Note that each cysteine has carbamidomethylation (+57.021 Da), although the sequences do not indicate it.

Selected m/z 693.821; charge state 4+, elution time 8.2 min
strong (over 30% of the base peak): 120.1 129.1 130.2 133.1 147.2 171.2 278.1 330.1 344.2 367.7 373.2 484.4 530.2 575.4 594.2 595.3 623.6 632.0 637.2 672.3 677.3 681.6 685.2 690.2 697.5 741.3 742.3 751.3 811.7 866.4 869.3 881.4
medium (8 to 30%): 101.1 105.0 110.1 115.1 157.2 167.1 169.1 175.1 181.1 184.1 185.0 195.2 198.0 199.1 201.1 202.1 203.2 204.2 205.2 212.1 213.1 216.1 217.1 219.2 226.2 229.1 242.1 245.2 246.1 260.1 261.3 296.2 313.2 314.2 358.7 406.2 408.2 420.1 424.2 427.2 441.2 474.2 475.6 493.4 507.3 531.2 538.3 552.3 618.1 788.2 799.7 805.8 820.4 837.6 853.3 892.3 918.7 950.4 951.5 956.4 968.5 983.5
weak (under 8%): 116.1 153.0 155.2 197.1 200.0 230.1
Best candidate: SNQLFNGHGGHIMPPTQSQFGEM[+15.9949]GGK (confidence 99%)
Formula: C118H178N36O38S2
Monoisotopic mass: 2771.2544 Da
Matched intensity: 32%
Bond coverage: 13 of 25
Stretches of unproven order: S1-N2, L4-H11, T16-Q17, G21-E22, M23-G24
Peak identities: {"y1": 147.2, "y2": 204.2, "y4": 408.2, "y6": 594.2, "y7": 741.3, "y8": 869.3, "y9": 956.4, "y13(2+)": 690.2, "b2": 202.1, "b3": 330.1, "b11(2+)": 575.4, "b12(2+)": 632.0, "b13(2+)": 697.5, "b15(3+)": 530.2, "y1-18": 129.1, "b2-18": 184.1, "b2-17": 185.0, "y16(2+) or b8-17": 881.4, "imm(H)": 110.1, "imm(F)": 120.1, "y6 13C": 595.3, "y7 13C": 742.3}

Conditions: Peptides were generated by digestion with trypsin. For these measurements the instrument was Orbitrap Fusion Lumos. Fragment masses are of low resolution, good to about 0.5 m/z.